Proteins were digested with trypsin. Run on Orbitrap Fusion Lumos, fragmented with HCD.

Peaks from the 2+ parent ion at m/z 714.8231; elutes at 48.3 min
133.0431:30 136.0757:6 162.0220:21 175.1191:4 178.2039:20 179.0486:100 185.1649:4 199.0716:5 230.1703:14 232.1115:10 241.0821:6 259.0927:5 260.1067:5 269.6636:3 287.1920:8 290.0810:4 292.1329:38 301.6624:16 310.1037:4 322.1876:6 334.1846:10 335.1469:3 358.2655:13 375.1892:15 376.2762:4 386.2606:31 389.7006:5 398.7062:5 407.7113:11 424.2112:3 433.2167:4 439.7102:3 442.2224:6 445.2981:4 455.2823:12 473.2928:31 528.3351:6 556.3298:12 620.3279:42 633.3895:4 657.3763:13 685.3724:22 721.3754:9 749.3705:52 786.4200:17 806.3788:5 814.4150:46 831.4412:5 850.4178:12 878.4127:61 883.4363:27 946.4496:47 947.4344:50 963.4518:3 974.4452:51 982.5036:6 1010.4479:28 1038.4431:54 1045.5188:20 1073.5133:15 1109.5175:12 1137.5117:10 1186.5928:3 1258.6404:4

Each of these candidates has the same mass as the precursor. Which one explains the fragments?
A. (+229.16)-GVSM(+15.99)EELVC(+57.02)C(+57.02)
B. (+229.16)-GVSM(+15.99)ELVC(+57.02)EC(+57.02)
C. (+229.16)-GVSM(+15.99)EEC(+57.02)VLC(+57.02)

(C)

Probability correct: 99%
Peak identities: 133.0431 is imm. C(cam), 179.0486 is y1+, 230.1703 is tag ion, 232.1115 is int(C(+57.02)V-CO), 241.0821 is int(EE-H2O), 259.0927 is int(EE), 260.1067 is int(C(+57.02)V), 287.1920 is b1+, 290.0810 is int(EC(+57.02)), 292.1329 is y2+, 358.2655 is a2+, 386.2606 is b2+, 445.2981 is a3+, 455.2823 is b3-H2O+, 473.2928 is b3+, 556.3298 is b4-CH4SO+, 620.3279 is b4+, 685.3724 is b5-CH4SO+, 721.3754 is a5+, 749.3705 is b5+, 814.4150 is b6-CH4SO+, 850.4178 is a6+, 878.4127 is b6+, 974.4452 is b7-CH4SO+, 1010.4479 is a7+, 1038.4431 is b7+, 1073.5133 is b8-CH4SO+, 1109.5175 is a8+, 1137.5117 is b8+, 1186.5928 is b9-CH4SO+